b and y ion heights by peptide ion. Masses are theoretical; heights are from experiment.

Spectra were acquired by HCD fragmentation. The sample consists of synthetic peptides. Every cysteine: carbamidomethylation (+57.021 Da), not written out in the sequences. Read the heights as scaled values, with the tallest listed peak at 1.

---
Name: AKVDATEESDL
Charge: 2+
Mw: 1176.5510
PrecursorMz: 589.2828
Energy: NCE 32
x: [132.102,200.139,247.129,299.208,334.161,358.185,414.235,463.203,466.222,485.272,586.320,715.362,844.405,931.437,1046.464]
relInt: [0.83,0.30,0.68,0.12,0.11,0.04,0.31,0.05,0.03,0.26,0.24,0.42,0.33,0.26,1.00]
ion: ["y1","b2","y2","b3","y3","b7^2","b4","y4","b9^2","b5","b6","b7","b8","b9","b10"]

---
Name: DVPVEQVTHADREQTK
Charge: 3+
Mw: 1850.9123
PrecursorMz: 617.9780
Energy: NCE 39
x: [147.113,215.103,248.160,312.155,376.219,492.746,505.262,543.270,656.834,661.363,721.355,770.889,776.390,819.416,847.427,984.486,1085.533,1184.602,1312.660,1441.703]
relInt: [0.37,0.26,0.26,0.11,0.05,0.37,0.11,0.32,0.26,0.53,0.89,0.63,0.42,0.42,0.84,0.79,1.00,0.42,0.11,0.11]
ion: ["y1","b2","y2","b3","y3","y8^2","y4","y9^2","y11^2","y5","y12^2","y13^2","y6","y14^2","y7","y8","y9","y10","y11","y12"]

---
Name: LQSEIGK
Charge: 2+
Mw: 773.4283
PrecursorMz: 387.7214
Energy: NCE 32
x: [147.113,204.134,242.150,317.218,446.261,533.293,661.352]
relInt: [0.41,0.99,0.26,0.60,0.12,1.00,0.31]
ion: ["y1","y2","b2","y3","y4","y5","y6"]